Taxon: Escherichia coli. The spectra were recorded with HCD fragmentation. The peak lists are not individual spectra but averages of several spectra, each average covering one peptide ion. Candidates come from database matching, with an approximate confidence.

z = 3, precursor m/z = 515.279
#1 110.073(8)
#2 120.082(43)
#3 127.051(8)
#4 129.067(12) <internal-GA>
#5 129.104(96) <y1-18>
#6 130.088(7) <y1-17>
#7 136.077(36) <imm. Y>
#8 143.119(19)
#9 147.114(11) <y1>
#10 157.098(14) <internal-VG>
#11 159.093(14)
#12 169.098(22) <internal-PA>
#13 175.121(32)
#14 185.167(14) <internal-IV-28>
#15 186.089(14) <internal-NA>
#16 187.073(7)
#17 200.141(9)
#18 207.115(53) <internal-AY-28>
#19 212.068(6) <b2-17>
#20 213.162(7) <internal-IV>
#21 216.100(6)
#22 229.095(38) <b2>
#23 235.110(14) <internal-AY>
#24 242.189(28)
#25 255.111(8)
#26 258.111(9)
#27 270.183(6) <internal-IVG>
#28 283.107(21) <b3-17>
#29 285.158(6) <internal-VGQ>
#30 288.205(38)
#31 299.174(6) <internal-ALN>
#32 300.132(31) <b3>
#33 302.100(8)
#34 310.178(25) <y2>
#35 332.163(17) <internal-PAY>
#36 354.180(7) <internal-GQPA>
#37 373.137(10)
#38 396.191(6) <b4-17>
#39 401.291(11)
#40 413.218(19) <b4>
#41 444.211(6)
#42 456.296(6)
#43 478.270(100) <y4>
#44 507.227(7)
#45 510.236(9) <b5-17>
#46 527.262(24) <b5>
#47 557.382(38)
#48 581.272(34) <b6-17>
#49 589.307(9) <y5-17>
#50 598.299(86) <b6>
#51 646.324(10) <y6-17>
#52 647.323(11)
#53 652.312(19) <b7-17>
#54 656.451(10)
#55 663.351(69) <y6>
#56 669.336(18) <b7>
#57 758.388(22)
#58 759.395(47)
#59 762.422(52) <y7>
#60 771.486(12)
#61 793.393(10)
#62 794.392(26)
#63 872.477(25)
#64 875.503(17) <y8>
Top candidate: [Carbamidomethyl]-NGALNAAIVGQPAYK
Probability: 99%
Mods: carbamidomethylation on the N-terminus
Calculated monoisotopic mass: 1542.8154 Da
Intensity explained: 66%
Residues whose order the peaks leave open: N1-G2, G10-Q11, P12-A13